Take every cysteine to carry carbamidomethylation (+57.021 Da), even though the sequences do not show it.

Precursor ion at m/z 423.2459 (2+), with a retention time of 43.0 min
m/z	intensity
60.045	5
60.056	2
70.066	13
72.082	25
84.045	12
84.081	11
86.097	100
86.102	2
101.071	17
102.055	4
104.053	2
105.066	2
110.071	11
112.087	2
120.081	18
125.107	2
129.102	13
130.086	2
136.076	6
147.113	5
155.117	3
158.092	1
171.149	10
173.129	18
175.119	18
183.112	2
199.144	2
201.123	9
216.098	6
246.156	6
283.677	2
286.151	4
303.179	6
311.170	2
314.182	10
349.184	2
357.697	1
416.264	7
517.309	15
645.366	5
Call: LSQTLQR
Chance of being right: 99%
Also possible: nothing close
Precursor error: +0.7 ppm
Explained intensity: 63%
Backbone bonds with an ion: 5 of 6
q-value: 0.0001
Neutral mass: 844.477 Da
Residues the ladder does not order: L1-S2
Interpreted peaks:
60.045,Imm-S
84.045,Imm-Q-NH3
86.097,Imm-L/I
101.071,Imm-Q
112.087,Imm-R-NH3
158.092,y1-NH3
173.129,a2
175.119,y1
183.112,b2-H2O
201.123,b2
216.098,SQ internal
286.151,y2-NH3
303.179,y2
311.170,b3-H2O
314.182,y5-H2O^2
357.697,y6-H2O^2
416.264,y3
517.309,y4
645.366,y5

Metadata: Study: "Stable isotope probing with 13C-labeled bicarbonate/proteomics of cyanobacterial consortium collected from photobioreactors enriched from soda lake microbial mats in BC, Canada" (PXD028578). Experimental condition: organism: cyanobacterial consortium (Candidatus Phormidium alkaliphilum with heterotrophic bacteria); material: cell pellet; treatment: 13C-bicarbonate (2% 13C); setting: stirred photobioreactor, 16:8 h light:dark. Digest: trypsin. Which instrument and fragmentation? Q Exactive and HCD.